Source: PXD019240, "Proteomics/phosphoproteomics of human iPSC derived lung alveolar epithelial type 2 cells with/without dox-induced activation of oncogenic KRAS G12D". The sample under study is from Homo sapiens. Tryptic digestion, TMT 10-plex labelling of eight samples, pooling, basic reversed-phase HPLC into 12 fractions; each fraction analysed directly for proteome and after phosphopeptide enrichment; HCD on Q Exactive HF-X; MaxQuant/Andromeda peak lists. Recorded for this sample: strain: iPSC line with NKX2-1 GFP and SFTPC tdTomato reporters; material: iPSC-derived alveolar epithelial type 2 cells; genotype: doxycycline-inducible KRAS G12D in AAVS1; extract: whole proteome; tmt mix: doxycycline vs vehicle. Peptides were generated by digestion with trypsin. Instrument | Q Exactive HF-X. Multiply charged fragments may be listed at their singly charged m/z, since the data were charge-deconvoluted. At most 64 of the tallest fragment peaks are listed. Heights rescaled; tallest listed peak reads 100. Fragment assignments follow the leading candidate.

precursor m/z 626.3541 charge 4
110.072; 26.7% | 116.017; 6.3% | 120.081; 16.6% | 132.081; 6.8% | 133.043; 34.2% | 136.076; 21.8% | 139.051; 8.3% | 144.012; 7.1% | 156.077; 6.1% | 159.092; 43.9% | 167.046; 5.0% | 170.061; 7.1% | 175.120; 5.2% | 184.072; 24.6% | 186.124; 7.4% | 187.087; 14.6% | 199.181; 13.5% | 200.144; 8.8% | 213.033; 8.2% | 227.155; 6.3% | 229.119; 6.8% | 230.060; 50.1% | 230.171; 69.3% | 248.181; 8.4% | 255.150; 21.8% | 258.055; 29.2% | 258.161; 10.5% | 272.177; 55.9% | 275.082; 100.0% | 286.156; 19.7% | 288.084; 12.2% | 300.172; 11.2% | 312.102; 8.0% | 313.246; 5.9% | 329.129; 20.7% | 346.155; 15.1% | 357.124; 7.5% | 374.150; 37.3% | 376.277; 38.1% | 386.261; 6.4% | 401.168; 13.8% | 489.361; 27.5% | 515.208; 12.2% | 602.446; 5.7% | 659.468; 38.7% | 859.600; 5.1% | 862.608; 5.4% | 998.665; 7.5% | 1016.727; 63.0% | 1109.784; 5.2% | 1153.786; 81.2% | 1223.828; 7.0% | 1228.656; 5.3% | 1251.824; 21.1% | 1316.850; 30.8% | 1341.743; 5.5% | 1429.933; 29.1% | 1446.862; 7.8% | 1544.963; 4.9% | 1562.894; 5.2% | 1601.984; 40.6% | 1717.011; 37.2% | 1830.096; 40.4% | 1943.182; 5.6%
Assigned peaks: y1+ +K[+229.1629] = 376.277 | y2+ +L = 489.361 | y3+ +L = 602.446 | y4+ +G = 659.468 | y5+ +K[+229.1629] = 1016.727 | y6+ +H = 1153.786 | y7+ +Y = 1316.850 | y8+ +L = 1429.933 | y9+ +D = 1544.963 | y10+ +G = 1601.984 | y11+ +D = 1717.011 | y12+ +L = 1830.096 | y13+ +I = 1943.182 | b2+ +C[+57.0215]N = 275.082 | b3+ +V = 374.150 | b2-NH3+ = 258.055 | b3-NH3+ = 357.124 | a1+ = 133.043 | a3+ = 346.155 | internal-LD = 229.119 | internal-VW-CO = 258.161 | internal-WI-CO = 272.177 | internal-VW = 286.156 | internal-DGD = 288.084 | internal-WI = 300.172 | internal-LDGD = 401.168 | imm. H = 110.072 | imm. Y = 136.076 | imm. W = 159.092 | intact tag = 230.171
Top candidate: C[+57.0215]NVWILDGDLYHK[+229.1629]GLLK[+229.1629] (prob. 99%)
Formula: C110[13C]8H186N26[15N]2O29S; Calculated mass: 2501.3870 Da; Precursor error: +0.1 ppm; Matched intensity: 73%; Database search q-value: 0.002; Observed mass: 2501.387 Da; Order taken from the database: C1-N2